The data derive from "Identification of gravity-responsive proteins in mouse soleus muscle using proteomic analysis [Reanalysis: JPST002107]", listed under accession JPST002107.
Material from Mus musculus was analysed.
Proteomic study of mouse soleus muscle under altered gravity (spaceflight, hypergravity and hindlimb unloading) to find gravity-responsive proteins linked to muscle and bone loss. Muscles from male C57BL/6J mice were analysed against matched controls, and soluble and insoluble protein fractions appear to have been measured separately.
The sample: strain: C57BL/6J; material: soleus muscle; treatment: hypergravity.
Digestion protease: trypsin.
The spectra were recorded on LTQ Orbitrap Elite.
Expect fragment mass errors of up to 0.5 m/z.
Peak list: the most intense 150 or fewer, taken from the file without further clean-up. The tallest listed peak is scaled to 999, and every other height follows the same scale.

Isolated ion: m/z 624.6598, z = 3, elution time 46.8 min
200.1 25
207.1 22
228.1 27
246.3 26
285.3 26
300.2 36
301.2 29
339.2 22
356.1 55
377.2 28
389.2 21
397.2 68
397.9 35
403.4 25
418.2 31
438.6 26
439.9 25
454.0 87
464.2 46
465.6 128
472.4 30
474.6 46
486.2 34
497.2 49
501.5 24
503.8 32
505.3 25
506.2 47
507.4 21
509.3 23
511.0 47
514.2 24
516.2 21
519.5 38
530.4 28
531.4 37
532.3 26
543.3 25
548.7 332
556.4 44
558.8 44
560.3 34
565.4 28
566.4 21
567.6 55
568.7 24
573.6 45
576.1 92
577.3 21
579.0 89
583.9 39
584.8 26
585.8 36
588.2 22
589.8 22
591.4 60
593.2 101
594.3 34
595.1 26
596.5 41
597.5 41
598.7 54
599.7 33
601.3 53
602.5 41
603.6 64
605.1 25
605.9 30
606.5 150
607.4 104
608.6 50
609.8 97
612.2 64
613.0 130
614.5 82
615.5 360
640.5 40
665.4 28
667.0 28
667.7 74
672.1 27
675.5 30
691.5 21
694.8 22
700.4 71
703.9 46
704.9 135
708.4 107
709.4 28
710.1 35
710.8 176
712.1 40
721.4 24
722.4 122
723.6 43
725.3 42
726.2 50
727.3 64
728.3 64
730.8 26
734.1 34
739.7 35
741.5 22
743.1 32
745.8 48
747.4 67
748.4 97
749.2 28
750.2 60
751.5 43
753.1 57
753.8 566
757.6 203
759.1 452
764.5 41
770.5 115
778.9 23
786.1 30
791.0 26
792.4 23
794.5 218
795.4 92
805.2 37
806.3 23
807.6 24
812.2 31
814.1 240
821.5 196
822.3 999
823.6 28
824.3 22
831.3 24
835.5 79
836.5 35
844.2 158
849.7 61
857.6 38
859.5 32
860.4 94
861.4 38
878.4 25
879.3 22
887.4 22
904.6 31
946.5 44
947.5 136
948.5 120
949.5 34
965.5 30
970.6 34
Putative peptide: GQVAPANKTGILEESMAR
Reliability: 99%
Alternative assignments: nothing close
Modifications: none
Elemental formula: C78H134N24O27S
Measured neutral mass: 1870.958 Da
Residues whose order the peaks leave open: G1-Q2, A6-L12, A17-R18
Fragment annotation: 759.1 -> y14^2; 814.1 -> b16^2; 794.5 -> y15^2; 710.8 -> y13^2; 844.2 -> y16^2; 704.9 -> b14^2; 722.4 -> y6; 593.2 -> y5; 748.4 -> b15^2 or b8-H2O; 576.1 -> b12^2; 454.0 -> b10-H2O^2; 594.3 -> y5 M+1; 377.2 -> y3